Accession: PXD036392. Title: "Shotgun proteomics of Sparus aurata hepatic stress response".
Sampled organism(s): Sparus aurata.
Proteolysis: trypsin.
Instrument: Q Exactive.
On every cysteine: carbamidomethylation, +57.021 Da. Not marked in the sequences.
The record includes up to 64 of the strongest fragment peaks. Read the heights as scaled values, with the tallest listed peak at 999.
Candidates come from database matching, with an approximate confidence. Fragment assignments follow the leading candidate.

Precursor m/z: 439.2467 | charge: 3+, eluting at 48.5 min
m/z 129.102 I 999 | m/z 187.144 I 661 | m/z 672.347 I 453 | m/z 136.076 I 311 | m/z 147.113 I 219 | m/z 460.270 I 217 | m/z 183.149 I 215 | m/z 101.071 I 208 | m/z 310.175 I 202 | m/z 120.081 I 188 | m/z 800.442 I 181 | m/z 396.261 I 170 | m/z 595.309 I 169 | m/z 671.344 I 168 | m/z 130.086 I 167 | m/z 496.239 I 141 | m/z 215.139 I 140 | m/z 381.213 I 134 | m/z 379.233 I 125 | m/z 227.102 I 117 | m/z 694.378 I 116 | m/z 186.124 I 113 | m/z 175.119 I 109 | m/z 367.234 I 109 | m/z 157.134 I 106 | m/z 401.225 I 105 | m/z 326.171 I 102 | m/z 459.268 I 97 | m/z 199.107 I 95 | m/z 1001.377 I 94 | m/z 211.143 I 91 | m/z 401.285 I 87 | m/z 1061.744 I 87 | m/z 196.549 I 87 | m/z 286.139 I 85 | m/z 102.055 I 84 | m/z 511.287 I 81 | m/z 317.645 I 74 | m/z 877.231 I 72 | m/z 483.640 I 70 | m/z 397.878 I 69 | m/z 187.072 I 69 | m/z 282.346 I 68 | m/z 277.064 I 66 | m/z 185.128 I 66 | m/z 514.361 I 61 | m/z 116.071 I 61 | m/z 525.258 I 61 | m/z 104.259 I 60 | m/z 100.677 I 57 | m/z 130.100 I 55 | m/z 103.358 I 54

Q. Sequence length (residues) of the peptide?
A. A total of 12 residues.

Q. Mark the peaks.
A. 129.10 = y(1)-H2O; 136.08 = Y immonium; 147.11 = y(1); 310.18 = y(2); 396.26 = b(4); 595.31 = y(5); 130.09 = y(1)-NH3; 496.24 = y(4); 381.21 = y(3); 379.23 = b(4)-NH3; 694.38 = y(6); 186.12 = b(2); 326.17 = int PEV; 286.14 = int VDA; 102.06 = E immonium

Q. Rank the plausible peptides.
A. GKPIPEVVDAYK 99%

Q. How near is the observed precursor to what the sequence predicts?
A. m/z (calc) = 439.2467; error = -0.1 ppm.

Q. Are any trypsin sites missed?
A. There are none.